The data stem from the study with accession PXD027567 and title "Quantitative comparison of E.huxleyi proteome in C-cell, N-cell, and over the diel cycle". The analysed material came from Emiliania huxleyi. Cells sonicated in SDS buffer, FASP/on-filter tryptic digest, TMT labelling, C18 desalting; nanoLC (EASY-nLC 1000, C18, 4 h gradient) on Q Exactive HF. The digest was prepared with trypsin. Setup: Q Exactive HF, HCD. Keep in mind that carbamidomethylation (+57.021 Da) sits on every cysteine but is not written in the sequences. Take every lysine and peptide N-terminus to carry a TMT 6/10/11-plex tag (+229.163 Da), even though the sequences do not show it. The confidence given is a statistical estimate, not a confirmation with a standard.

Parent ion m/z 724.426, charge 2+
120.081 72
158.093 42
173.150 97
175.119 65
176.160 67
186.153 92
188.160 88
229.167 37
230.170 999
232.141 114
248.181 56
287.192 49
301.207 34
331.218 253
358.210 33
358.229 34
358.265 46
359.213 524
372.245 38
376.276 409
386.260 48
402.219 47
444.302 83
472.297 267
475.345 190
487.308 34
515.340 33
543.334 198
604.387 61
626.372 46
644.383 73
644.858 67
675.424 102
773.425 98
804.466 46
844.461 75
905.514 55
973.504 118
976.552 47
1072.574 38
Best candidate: ELATEAEVK - near certain, 99%
Chemical formula: C58[13C]8H112N12[15N]2O21 | Theoretical neutral mass: 1446.8336 Da | Intensity explained: 77% | Bonds covered: 8 of 8 | Stretches of unproven order: none
Peak annotations:
230.170 → intact tag
331.218 → a1
358.265 → y1-H2O
359.213 → b1
376.276 → y1
444.302 → a2
472.297 → b2
475.345 → y2
515.340 → a3
543.334 → b3
604.387 → y3
626.372 → b4-H2O
644.383 → b4
675.424 → y4
773.425 → b5
804.466 → y5
844.461 → b6
905.514 → y6
973.504 → b7
976.552 → y7
1072.574 → b8